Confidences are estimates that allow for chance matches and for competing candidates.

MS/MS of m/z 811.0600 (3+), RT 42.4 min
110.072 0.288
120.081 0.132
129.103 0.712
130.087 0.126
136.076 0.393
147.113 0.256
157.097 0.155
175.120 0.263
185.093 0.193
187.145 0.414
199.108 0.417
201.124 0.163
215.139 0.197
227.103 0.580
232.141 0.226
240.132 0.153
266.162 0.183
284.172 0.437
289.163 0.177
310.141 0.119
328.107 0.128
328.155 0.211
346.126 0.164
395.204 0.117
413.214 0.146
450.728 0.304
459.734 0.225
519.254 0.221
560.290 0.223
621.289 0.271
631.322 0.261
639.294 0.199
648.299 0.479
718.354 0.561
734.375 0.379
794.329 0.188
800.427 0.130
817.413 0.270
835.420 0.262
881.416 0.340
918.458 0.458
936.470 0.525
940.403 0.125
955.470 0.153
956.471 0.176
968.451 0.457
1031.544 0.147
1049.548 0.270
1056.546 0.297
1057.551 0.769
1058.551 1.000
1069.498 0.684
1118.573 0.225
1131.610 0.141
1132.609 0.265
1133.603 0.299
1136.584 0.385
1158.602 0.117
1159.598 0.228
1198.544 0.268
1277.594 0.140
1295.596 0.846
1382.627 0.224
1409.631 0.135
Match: KAEEYLTTLSPETSYSAFEHK [high]
Modifications: none; Elemental formula: C109H163N25O38; Precursor mass error: -0.4 ppm; Share of listed intensity explained: 68%; Cleavages seen: 16 of 20; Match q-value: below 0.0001
Identified fragments:
110.072 0.288 [immonium H]
120.081 0.132 [immonium F]
129.103 0.712 [y1-H2O]
130.087 0.126 [y1-NH3]
136.076 0.393 [immonium Y]
147.113 0.256 [y1]
157.097 0.155 [internal-SP-CO]
175.120 0.263 [?]
185.093 0.193 [internal-SP]
187.145 0.414 [internal-LT-CO]
199.108 0.417 [internal-PE-CO]
201.124 0.163 [internal-LS]
215.139 0.197 [internal-LT]
227.103 0.580 [internal-PE]
232.141 0.226 [?]
240.132 0.153 [?]
266.162 0.183 [y2-H2O]
284.172 0.437 [y2]
289.163 0.177 [?]
310.141 0.119 [?]
328.107 0.128 [?]
328.155 0.211 [?]
346.126 0.164 [?]
395.204 0.117 [y3-H2O]
413.214 0.146 [y3]
450.728 0.304 [?]
459.734 0.225 [b8-H2O++]
519.254 0.221 [?]
560.290 0.223 [y4]
621.289 0.271 [b5]
631.322 0.261 [y5]
639.294 0.199 [y11-H2O++]
648.299 0.479 [y11++]
718.354 0.561 [y6]
734.375 0.379 [b6]
794.329 0.188 [?]
800.427 0.130 [?]
817.413 0.270 [b7-H2O]
835.420 0.262 [b7]
881.416 0.340 [y7]
918.458 0.458 [b8-H2O]
936.470 0.525 [b8]
940.403 0.125 [?]
955.470 0.153 [?]
956.471 0.176 [?]
968.451 0.457 [y8]
1031.544 0.147 [b9-H2O]
1049.548 0.270 [b9]
1056.546 0.297 [?]
1057.551 0.769 [?]
1058.551 1.000 [?]
1069.498 0.684 [y9]
1118.573 0.225 [b10-H2O]
1131.610 0.141 [?]
1132.609 0.265 [?]
1133.603 0.299 [?]
1136.584 0.385 [b10]
1158.602 0.117 [?]
1159.598 0.228 [?]
1198.544 0.268 [y10]
1277.594 0.140 [y11-H2O]
1295.596 0.846 [y11]
1382.627 0.224 [y12]
1409.631 0.135 [?]

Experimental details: Enzymatic digestion was performed using trypsin. Fragmentation | HCD.